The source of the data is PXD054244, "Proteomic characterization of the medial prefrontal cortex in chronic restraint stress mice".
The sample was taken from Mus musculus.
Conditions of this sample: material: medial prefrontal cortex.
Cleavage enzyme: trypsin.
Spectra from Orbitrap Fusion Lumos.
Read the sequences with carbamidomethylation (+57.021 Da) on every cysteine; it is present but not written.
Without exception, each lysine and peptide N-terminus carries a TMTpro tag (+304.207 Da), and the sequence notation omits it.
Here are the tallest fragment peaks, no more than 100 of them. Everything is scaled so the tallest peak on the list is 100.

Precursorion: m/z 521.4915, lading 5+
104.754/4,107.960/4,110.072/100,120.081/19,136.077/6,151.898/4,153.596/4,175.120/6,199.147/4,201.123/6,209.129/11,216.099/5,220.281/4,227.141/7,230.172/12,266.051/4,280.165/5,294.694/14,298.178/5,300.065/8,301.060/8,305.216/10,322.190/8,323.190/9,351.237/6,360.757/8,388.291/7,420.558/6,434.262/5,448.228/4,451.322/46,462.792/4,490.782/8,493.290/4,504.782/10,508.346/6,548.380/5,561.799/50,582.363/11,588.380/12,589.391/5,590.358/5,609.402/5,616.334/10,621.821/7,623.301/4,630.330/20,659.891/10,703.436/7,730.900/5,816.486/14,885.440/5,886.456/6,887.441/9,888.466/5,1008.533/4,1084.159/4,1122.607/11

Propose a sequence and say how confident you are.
{"RMESSINHISQTVDIHK": "very high"}

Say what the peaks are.
110.072 -> Imm-H; 561.799 -> b7^2+; 451.322 -> y1; 630.330 -> b8^2+; 816.486 -> y4; 294.694 -> y2^2+; 588.380 -> y2; 1122.607 -> b7; 305.216 -> intact tag; 504.782 -> b6^2+; 621.821 -> b8-17^2+; 201.123 -> int. SI; 420.558 -> b8^3+; 351.237 -> y3^2+; 216.099 -> int. SQ; 448.228 -> b5^2+; 1008.533 -> b6

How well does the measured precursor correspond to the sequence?
+2.5 ppm, based on a calculated m/z of 521.4902.

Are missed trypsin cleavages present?
After R1; 1 in total.

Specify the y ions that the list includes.
y1, y2, y3 and y4.

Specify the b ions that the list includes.
b5, b6, b7 and b8.